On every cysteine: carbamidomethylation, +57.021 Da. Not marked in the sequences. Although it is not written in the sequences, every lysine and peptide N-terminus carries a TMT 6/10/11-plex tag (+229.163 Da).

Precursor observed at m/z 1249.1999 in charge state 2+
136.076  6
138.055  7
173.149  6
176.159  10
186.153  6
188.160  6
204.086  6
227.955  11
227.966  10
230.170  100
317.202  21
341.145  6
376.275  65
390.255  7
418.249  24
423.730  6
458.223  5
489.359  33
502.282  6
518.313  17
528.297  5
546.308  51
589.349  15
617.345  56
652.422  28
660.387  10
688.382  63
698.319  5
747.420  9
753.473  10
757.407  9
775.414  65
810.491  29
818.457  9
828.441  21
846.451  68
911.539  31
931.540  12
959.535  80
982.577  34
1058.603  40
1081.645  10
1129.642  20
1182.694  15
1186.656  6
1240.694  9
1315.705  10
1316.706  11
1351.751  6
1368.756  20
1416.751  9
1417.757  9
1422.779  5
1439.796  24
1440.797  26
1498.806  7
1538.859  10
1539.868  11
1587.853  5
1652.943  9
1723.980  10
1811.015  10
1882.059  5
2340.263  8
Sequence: STQAASALVAGETVATGTYLK
Estimated confidence: confident, 99%
Formula: C104[13C]8H187N25[15N]2O36
Monoisotopic mass: 2496.3841 Da
Precursor mass error: +0.5 ppm
Intensity explained: 88%
Cleavages seen: 20 of 20
Source protein: RE13370p (Dmel\CG11370, Q9VNS3)
Protein positions: 63-83
Precursor neutral mass: 2496.385 Da
Residues the ladder does not order: none
Marked peaks: 136.076: Imm-Y, 230.170: cleaved tag, 317.202: b1, 376.275: y1, 390.255: a2, 418.249: b2, 489.359: y2, 518.313: a3, 528.297: b3-H2O, 546.308: b3, 589.349: a4, 617.345: b4, 652.422: y3, 660.387: a5, 688.382: b5, 747.420: a6, 753.473: y4, 757.407: b6-H2O, 775.414: b6, 810.491: y5, 818.457: a7, 828.441: b7-H2O, 846.451: b7, 911.539: y6, 931.540: a8, 959.535: b8, 982.577: y7, 1058.603: b9, 1081.645: y8, 1129.642: b10, 1182.694: y9, 1186.656: b11, 1240.694: parent-NH3²⁺, 1315.705: b12, 1316.706: b12 M+1, 1368.756: y11, 1416.751: b13, 1417.757: b13 M+1, 1422.779: y12-NH3, 1439.796: y12, 1440.797: y12 M+1, 1498.806: b14-NH3, 1538.859: y13, 1539.868: y13 M+1

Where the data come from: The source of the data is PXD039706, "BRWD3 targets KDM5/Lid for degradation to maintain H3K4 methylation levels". This sample is of Drosophila melanogaster origin. Recorded for this sample: material: embryos; time: 18-24 h after egg laying; extract: anti-HA immunoprecipitation; mixed conditions: BRWD3-HA IP and Oregon-R control IP, 3 replicates each. Digestion protease: trypsin. Setup: Orbitrap Fusion, HCD.